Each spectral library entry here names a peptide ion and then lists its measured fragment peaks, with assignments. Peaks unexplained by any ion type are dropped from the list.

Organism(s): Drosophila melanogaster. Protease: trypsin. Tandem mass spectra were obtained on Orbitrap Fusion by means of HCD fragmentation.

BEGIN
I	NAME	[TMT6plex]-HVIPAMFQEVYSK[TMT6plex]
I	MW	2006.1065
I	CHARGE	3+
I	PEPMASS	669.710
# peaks
120.081=0.31 immonium F
136.076=0.07 immonium Y
141.102=0.04 internal PA-CO
169.097=0.13 internal PA
230.170=0.22 tag ion
240.098=0.03 internal QE-H2O
258.108=0.08 internal QE
276.134=0.13 internal FQ
290.194=0.07 b(3)++
300.138=0.09 internal PAM
338.721=0.10 b(4)++
367.229=0.26 b(1)+
374.239=0.29 b(5)++
376.276=0.29 y(1)+
405.177=0.05 internal FQE
438.303=0.05 a(2)+
439.760=0.08 b(6)++
463.308=0.55 y(2)+
466.297=0.51 b(2)+
551.387=0.06 a(3)+
575.265=0.05 internal PAMFQ
579.382=1.00 b(3)+
626.371=0.76 y(3)+
676.434=0.03 b(4)+
719.477=0.05 a(5)+
725.440=0.29 y(4)+
747.472=0.41 b(5)+
836.473=0.04 y(5)-H2O+
850.518=0.08 a(6)+
854.483=0.17 y(5)+
878.513=0.36 b(6)+
965.515=0.05 y(6)-NH3+
982.542=0.05 y(6)+
997.586=0.03 a(7)+
1025.581=0.12 b(7)+
END
Estimated confidence: 0.99

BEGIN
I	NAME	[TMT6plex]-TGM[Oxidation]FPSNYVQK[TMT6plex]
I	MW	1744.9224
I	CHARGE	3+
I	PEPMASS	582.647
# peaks
120.081=0.24 immonium F
136.076=0.36 immonium Y
230.170=0.92 tag ion
376.275=0.82 y(1)+
388.239=0.15 b(2)+
471.276=0.17 b(3)-CH4SO+
487.308=0.25 y(2)-NH3+
504.334=1.00 y(2)+
535.274=0.52 b(3)+
603.402=0.41 y(3)+
618.345=0.21 b(4)-CH4SO+
654.348=0.26 a(4)+
682.343=0.64 b(4)+
980.470=0.18 b(7)+
END
Estimated confidence: 0.99

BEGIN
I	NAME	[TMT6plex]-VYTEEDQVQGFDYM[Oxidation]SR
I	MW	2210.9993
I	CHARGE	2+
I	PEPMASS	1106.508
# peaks
175.119=0.22 y(1)+
230.170=1.00 tag ion
245.124=0.14 y(2)-NH3+
262.151=0.12 y(2)+
301.243=0.57 a(1)+
329.238=0.65 b(1)+
345.188=0.07 y(3)-CH4SO+
464.306=0.08 a(2)+
492.301=0.35 b(2)+
508.251=0.87 y(4)-CH4SO+
572.249=0.11 y(4)+
593.349=0.20 b(3)+
623.278=0.08 y(5)-CH4SO+
694.397=0.09 a(4)+
722.391=0.26 b(4)+
827.368=0.13 y(7)-CH4SO+
851.434=0.22 b(5)+
955.426=0.11 y(8)-CH4SO+
966.461=0.63 b(6)+
1054.495=0.08 y(9)-CH4SO+
1066.526=0.09 a(7)+
1074.506=0.62 p-CH4SO++
1094.519=0.41 b(7)+
1182.552=0.41 y(10)-CH4SO+
1193.587=0.26 b(8)+
1297.579=0.14 y(11)-CH4SO+
1321.645=0.10 b(9)+
1426.621=0.10 y(12)-CH4SO+
1656.711=0.10 y(14)-CH4SO+
1819.772=0.14 y(15)-CH4SO+
1820.775=0.18 y(15)-CH4SO+ isotope
END
Estimated confidence: 0.99

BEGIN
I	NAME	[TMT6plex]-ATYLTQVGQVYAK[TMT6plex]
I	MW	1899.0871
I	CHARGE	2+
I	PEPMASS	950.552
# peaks
230.113=0.07 internal TQ
230.170=1.00 tag ion
273.212=0.21 a(1)+
285.155=0.10 internal QVG
301.207=0.39 b(1)+
374.260=0.11 a(2)+
376.275=0.55 y(1)+
402.254=0.52 b(2)+
447.312=0.46 y(2)+
537.323=0.26 a(3)+
547.307=0.10 b(3)-H2O+
565.318=0.71 b(3)+
610.375=0.55 y(3)+
650.407=0.14 a(4)+
678.402=0.56 b(4)+
709.444=0.28 y(4)+
761.439=0.11 b(5)-H2O+
779.449=0.37 b(5)+
837.503=0.09 y(5)+
879.513=0.11 a(6)+
889.498=0.16 b(6)-H2O+
894.524=0.54 y(6)+
907.508=0.47 b(6)+
942.044=0.08 p-NH3++
993.592=0.21 y(7)+
1006.576=0.26 b(7)+
1063.597=0.12 b(8)+
1121.651=0.11 y(8)+
1191.656=0.17 b(9)+
1192.658=0.17 b(9)+ isotope
1222.698=0.16 y(9)+
1290.725=0.08 b(10)+
1291.727=0.10 b(10)+ isotope
END
Estimated confidence: 0.99